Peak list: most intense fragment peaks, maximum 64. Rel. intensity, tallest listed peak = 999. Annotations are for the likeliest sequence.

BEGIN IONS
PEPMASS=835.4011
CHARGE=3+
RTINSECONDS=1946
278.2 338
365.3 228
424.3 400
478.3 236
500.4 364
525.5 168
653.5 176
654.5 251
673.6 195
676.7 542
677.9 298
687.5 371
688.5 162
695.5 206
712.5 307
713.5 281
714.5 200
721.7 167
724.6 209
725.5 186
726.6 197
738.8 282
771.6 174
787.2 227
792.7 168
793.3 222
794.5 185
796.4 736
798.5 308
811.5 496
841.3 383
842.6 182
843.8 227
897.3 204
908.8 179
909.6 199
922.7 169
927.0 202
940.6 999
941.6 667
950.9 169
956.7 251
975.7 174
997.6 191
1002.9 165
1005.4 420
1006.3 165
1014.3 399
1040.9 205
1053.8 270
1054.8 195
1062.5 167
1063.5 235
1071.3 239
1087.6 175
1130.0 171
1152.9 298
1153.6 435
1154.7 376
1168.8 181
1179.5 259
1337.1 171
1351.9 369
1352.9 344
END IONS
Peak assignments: 424.3 = y3, 653.5 = y5, 724.6 = y6, 811.5 = y7, 940.6 = y8, 1053.8 = y9, 1351.9 = y12, 897.3 = y16++, 1014.3 = y18++, 1071.3 = y19++, 1152.9 = y20++, 478.3 = b4, 712.5 = b6, 841.3 = b7, 1153.6 = b10, 726.6 = b13++, 1179.5 = b21++, 787.2 = b21+++, 695.5 = b6-NH3, 997.6 = a9, 676.7 = y12++ or y18+++, 941.6 = y8 iso1, 1054.8 = y9 iso1, 1154.7 = b10 iso1, 1352.9 = y12 iso1
Best candidate: ISYNPDEPSKPSNIESATKNYK and a sodium ion in place of a proton (+21.982 Da), position not fixed by the fragments
P(correct): 0.90

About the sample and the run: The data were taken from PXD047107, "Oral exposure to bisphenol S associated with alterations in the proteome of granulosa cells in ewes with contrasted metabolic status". The analysed material came from Ovis aries. Conditions of this sample: strain: Ile-de-France; material: granulosa cells from preovulatory follicles; fraction: gel band 3. Digestion of the proteins employed trypsin. What were the spectra measured on? LTQ Orbitrap Velos. Low-resolution MS/MS; allow 0.5 m/z on fragment masses.